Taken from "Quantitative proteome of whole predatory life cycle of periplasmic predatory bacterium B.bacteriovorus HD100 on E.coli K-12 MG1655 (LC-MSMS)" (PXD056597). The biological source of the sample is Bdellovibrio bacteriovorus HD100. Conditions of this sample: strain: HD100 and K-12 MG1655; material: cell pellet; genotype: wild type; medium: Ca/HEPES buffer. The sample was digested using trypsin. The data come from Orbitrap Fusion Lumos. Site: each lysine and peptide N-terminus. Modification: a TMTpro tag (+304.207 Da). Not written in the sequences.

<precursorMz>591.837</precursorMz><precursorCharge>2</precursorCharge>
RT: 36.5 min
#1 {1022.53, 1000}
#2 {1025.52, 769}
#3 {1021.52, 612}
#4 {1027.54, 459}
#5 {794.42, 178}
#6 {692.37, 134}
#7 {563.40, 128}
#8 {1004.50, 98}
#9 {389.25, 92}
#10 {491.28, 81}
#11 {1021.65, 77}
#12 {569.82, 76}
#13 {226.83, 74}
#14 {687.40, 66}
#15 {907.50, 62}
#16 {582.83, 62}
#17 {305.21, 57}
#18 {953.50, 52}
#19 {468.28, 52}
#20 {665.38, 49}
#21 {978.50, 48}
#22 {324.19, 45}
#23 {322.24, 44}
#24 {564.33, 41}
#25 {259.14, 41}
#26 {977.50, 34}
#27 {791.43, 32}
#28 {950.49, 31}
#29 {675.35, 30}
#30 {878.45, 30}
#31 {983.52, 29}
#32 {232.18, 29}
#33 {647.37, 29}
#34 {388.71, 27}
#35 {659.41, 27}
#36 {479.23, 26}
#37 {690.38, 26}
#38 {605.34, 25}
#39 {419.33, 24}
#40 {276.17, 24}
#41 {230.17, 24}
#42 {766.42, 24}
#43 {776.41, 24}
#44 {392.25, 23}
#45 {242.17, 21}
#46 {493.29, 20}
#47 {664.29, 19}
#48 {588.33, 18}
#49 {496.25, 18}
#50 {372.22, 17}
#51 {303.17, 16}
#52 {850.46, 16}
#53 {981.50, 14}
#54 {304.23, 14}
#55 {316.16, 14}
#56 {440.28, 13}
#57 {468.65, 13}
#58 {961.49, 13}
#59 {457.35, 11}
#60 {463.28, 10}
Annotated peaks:
y2: 276.17
y3: 389.25
y6: 690.38
y7: 791.43
b1: 392.25
b2: 493.29
b3: 564.33
b4: 665.38
b5: 794.42
b6: 907.50
y2-NH3: 259.14
y3-NH3: 372.22
b4-H2O: 647.37
b5-H2O: 776.41
a5: 766.42
prec-H2O++: 582.83
tag ion: 305.21
Top hit: STATELTR
Est. probability: 90%
Elemental formula: C43[13C]7H88N12[15N]2O18; Source protein: CheW2 protein (cheW2, Q6MJF0); Location: 158-165; Protein's organism: Bdellovibrio bacteriovorus; Observed mass: 1181.659 Da; Stretches of unproven order: T7-R8